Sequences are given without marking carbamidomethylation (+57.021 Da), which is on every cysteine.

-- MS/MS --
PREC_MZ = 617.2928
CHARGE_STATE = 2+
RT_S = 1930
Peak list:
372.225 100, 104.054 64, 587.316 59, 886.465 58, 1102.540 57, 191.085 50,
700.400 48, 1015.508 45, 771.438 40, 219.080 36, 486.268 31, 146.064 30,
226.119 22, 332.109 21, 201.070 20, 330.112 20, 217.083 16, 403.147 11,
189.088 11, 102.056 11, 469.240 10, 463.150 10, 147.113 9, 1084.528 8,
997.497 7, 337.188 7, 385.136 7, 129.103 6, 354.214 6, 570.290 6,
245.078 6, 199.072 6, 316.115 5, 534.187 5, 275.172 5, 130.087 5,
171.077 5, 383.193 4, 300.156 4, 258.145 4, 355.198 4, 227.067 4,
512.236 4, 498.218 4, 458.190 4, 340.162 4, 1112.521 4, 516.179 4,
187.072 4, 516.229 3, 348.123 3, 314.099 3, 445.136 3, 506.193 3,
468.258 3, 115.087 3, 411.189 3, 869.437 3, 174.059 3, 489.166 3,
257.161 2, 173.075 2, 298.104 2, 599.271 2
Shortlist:
1) MSEDALTNPQK 0.99
Mods: none
Elemental formula: C50H84N14O20S
Theoretical neutral mass: 1232.5707 Da
Precursor neutral mass: 1232.571 Da
Residues whose order the peaks leave open: none
What each peak is: 102.06: imm(E), 104.05: imm(M), 129.10: y1-H2O, 130.09: y1-NH3, 147.11: y1, 187.07: int(DA), 189.09: int(SE-CO), 191.09: a2, 199.07: int(SE-H2O), 201.07: b2-H2O, 217.08: int(SE), 219.08: b2, 226.12: int(PQ), 227.07: int(ED-H2O), 245.08: int(ED), 257.16: y2-H2O, 258.15: y2-NH3, 275.17: y2, 298.10: int(EDA-H2O), 300.16: int(DAL), 314.10: int(SED-H2O), 316.12: int(EDA), 330.11: b3-H2O, 332.11: int(SED), 340.16: int(NPQ), 348.12: b3, 354.21: y3-H2O, 355.20: y3-NH3, 372.23: y3, 403.15: int(SEDA), 445.14: b4-H2O, 463.15: b4, 468.26: y4-H2O, 469.24: y4-NH3, 486.27: y4, 506.19: a5, 516.18: b5-H2O, 534.19: b5, 570.29: y5-NH3, 587.32: y5, 700.40: y6, 771.44: y7, 869.44: y8-NH3, 886.47: y8, 997.50: y9-H2O, 1015.51: y9, 1084.53: y10-H2O, 1102.54: y10

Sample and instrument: Sample from Homo sapiens. Conditions of this sample: material: bladder tissue; method: LC-MS/MS, Q Exactive HF. Fragmentation method: HCD.